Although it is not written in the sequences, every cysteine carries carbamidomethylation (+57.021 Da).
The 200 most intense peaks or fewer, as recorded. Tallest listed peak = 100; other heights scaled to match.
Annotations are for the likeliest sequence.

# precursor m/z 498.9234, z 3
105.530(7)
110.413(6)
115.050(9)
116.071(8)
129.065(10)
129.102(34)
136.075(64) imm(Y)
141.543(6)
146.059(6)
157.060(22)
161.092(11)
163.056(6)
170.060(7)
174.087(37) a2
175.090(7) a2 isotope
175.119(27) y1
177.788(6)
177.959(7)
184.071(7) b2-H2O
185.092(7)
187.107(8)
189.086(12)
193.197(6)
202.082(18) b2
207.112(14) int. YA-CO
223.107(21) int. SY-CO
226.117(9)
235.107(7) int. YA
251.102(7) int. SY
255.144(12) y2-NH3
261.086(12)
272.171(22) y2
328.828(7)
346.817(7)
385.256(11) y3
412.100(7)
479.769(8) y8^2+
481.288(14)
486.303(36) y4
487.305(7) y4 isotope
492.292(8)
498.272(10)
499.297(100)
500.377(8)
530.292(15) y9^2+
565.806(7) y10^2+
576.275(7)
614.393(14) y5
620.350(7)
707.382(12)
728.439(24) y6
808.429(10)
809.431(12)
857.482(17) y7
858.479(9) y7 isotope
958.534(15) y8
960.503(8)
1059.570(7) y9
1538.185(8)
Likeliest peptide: NSYATTENKTLPR
Probability correct: 99%
Molecular formula: C63H103N19O23 | Error: +0.6 ppm | Share of listed intensity explained: 49% | Backbone bonds with an ion: 11 of 12 | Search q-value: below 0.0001 | Organism: Homo sapiens | Stretches of unproven order: N1-S2

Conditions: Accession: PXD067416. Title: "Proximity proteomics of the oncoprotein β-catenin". Species: Homo sapiens. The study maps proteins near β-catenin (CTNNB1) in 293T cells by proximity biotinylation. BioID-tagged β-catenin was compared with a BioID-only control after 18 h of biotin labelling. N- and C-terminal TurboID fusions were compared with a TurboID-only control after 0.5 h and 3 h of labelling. Conditions of this sample: strain: HEK293T; material: cells, streptavidin pull-down of biotinylated proteins; treatment: biotin; dose: 500 µM biotin; time: 3 h biotin labelling; medium: DMEM with 10% fetal bovine serum. Digest: trypsin. Acquisition: HCD on LTQ Orbitrap Velos.